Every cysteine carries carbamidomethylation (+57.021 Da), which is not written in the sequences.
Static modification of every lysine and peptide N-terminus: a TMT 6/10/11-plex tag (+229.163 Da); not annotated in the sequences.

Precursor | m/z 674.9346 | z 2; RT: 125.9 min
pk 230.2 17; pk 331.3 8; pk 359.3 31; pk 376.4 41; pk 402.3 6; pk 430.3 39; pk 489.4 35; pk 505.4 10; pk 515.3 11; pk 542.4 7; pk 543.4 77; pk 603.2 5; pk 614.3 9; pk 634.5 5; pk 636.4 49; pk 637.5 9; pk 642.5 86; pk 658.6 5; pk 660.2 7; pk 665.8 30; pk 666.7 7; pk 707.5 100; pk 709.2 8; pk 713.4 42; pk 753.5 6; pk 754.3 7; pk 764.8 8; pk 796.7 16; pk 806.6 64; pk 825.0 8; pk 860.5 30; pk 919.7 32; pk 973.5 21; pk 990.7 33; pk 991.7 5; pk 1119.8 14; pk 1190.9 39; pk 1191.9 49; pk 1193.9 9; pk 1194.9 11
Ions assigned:
707.5,y4
642.5,b4
543.4,b3
806.6,y5
636.4,y3
713.4,b5
376.4,y1
430.3,b2
489.4,y2
990.7,y7
919.7,y6
359.3,b1
665.8,prec-H2O^2
860.5,b6
973.5,b7
515.3,a3
637.5,y3 13C
331.3,a1
402.3,a2
991.7,y7 13C
Proposed peptides:
  EALVAFLK, 99%
Modified residues: only the fixed ones
Calculated mass: 1347.8532 Da
Error: +1.1 ppm
Explained intensity: 75%
Backbone bonds with an ion: 7 of 7
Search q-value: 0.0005
Source protein: protein disulfide-isomerase (PAPYR_2003, A0ABQ8UVN5)
Protein positions: 140-147
Neutral mass: 1347.855 Da
Specificity: one end was not made by the enzyme

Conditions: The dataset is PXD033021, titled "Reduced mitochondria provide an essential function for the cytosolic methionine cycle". Sampled organism(s): Paratrimastix pyriformis. The protease here was trypsin. Fragmentation by CID; spectra measured on Orbitrap Fusion. Expect fragment mass errors of up to 0.5 m/z.